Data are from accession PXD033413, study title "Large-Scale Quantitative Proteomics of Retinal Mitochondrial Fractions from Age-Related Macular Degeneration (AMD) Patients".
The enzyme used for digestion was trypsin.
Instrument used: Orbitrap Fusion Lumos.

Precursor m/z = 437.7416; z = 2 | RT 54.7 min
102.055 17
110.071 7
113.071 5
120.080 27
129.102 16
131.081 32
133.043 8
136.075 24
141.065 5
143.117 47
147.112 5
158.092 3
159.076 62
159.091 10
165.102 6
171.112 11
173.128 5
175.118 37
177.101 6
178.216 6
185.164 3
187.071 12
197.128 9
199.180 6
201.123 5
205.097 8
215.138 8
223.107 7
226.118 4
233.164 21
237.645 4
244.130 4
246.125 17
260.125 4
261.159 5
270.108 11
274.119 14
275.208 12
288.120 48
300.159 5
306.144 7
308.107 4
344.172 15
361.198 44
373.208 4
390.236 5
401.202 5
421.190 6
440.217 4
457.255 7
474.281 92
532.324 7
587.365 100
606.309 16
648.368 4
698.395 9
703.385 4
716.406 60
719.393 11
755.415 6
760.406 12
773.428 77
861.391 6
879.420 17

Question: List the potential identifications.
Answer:
#1 TGEILWR (confidence 0.99)

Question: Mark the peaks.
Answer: 102.06 -> imm. E; 131.08 -> a2; 141.07 -> b2-H2O; 158.09 -> y1-NH3; 159.08 -> b2; 159.09 -> imm. W; 175.12 -> y1; 187.07 -> int(GE); 260.13 -> a3; 270.11 -> b3-H2O; 288.12 -> b3; 344.17 -> y2-NH3; 361.20 -> y2; 373.21 -> a4; 401.20 -> b4; 457.26 -> y3-NH3; 474.28 -> y3; 587.37 -> y4; 698.40 -> y5-H2O; 716.41 -> y5; 755.42 -> y6-H2O; 773.43 -> y6
Likely also present: AVLFC[+57.0215]LSEDKK, 3+, precursor 437.23. Ions: 147.11 -> y1; 171.11 -> b2; 275.21 -> y2; 390.24 -> y3; 606.31 -> y5; 719.39 -> y6; 879.42 -> y7